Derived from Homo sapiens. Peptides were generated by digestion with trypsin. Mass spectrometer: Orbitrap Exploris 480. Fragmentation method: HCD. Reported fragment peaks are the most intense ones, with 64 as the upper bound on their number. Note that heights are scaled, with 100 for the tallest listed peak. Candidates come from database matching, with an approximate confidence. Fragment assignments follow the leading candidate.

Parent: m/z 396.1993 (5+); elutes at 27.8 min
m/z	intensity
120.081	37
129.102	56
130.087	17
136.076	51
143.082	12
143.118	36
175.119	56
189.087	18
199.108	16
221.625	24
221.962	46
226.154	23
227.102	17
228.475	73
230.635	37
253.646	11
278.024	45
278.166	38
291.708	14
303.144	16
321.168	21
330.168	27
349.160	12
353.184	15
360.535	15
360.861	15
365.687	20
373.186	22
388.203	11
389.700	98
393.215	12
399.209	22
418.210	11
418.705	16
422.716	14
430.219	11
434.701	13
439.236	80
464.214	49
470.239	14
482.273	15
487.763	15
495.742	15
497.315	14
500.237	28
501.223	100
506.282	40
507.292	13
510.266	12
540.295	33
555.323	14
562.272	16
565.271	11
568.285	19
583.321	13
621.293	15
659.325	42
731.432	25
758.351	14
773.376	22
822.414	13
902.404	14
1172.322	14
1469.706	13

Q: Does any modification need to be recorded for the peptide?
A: No, none to report.

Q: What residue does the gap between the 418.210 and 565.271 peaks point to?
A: The spacing of 147.061 matches phenylalanine (F), whose residue mass is 147.068.

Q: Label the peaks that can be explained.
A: 175.119 -> y1 +R, 418.210 -> y3 +NE, 565.271 -> y4 +F, 389.700 -> y6++ +GR, 439.236 -> y7++ +V, 621.293 -> b5, 758.351 -> b6 +H, 501.223 -> b8++ +QD, 303.144 -> b2-NH3, 434.701 -> b7-H2O++, 120.081 -> imm. F, 136.076 -> imm. Y

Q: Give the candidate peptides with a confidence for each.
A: YRTEAHQDVVGRFNER
ID confidence: 0.99
Alternatives: none close

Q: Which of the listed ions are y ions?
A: y1, y3, y4, y6 and y7.